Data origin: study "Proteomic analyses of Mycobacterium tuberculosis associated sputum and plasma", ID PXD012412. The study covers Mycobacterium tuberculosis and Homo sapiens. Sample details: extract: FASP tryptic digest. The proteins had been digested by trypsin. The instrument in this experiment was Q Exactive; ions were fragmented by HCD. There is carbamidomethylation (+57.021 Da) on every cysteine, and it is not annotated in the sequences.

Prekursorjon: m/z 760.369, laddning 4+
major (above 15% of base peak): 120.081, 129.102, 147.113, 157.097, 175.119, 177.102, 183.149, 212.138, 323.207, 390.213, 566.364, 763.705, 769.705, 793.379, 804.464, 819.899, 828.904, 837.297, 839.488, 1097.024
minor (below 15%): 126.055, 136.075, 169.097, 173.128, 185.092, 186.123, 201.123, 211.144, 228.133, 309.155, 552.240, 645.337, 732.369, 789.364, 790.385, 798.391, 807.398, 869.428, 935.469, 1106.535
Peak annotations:
175.119 → y1
793.379 → y11 2+
828.904 → y12 2+
935.469 → y14 2+
769.705 → y18 3+
645.337 → b7
732.369 → b8
819.899 → y12-H2O 2+
869.428 → y13-H2O 2+
1097.024 → y17-NH3 2+
177.102 → a2
129.102 → GV-CO internal
157.097 → GV internal
185.092 → SP internal
228.133 → VQ internal
309.155 → PPN internal
552.240 → PPNEN internal
120.081 → immonium F
136.075 → immonium Y
Putative peptide: GFGGVQVSPPNENVAIYNPFRPWWER plus a sodium ion in place of a proton (+21.982 Da), site not determined [0.40]
Observed mass: 3037.447 Da